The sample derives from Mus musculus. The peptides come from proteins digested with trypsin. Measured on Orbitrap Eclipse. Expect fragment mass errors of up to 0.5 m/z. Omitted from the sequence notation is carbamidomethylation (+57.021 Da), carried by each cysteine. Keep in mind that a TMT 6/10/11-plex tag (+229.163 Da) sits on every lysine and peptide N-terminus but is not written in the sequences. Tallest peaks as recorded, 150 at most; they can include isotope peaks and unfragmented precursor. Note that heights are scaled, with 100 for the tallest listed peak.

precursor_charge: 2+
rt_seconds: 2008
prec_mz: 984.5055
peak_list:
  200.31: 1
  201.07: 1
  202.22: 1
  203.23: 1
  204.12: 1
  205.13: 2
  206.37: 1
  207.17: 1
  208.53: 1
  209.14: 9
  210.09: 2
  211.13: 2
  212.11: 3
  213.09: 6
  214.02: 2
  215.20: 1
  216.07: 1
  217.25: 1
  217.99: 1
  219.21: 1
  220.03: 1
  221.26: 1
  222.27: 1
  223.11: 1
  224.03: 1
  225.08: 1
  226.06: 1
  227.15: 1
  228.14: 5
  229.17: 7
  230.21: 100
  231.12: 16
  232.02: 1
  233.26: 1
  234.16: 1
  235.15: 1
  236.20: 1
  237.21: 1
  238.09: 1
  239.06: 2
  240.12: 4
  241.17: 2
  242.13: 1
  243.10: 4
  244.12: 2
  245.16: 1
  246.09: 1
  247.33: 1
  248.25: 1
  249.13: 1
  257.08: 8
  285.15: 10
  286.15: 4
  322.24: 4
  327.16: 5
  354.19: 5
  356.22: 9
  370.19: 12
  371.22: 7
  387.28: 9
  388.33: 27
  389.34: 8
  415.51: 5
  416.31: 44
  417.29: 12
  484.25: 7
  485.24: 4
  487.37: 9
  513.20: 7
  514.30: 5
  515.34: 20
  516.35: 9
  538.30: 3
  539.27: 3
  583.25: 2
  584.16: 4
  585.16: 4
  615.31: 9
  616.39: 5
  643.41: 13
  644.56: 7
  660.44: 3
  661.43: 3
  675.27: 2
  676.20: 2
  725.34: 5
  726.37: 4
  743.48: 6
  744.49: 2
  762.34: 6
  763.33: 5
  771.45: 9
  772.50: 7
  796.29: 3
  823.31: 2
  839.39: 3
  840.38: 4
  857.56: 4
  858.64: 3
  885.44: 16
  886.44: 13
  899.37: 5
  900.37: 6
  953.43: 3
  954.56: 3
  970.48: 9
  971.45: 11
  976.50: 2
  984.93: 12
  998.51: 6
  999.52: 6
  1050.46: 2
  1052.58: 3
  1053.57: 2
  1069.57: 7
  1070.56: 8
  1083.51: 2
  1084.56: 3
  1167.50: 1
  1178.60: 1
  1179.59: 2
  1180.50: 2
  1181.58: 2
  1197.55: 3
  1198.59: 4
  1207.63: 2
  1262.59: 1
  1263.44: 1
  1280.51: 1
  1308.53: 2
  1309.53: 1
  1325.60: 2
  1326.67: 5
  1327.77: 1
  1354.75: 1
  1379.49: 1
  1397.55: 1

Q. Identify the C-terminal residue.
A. Residue: arginine (R).

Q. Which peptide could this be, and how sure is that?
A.
1. WVQQNIAHFGGNPDR (99%)

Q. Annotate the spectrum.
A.
m/z 387.28: y(3)
m/z 615.31: y(6)
m/z 762.34: y(7)
m/z 899.37: y(8)
m/z 970.48: y(9)
m/z 1083.51: y(10)
m/z 1197.55: y(11)
m/z 416.31: b(1)
m/z 515.34: b(2)
m/z 643.41: b(3)
m/z 771.45: b(4)
m/z 885.44: b(5)
m/z 998.51: b(6)
m/z 1069.57: b(7)
m/z 370.19: y(3)-NH3
m/z 484.25: y(4)-NH3
m/z 953.43: y(9)-NH3
m/z 1180.50: y(11)-NH3
m/z 1052.58: b(7)-NH3
m/z 388.33: a(1)
m/z 487.37: a(2)
m/z 743.48: a(4)
m/z 857.56: a(5)
m/z 417.29: b(1) iso1
m/z 516.35: b(2) iso1
m/z 616.39: y(6) iso1
m/z 644.56: b(3) iso1

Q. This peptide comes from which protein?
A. Acylcarnitine hydrolase (Ces2c, Q91WG0), residues 209 to 223; it is shared, with other genes numbering 1.

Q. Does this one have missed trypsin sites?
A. None were missed.

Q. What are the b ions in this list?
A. b1, b2, b3, b4, b5, b6 and b7.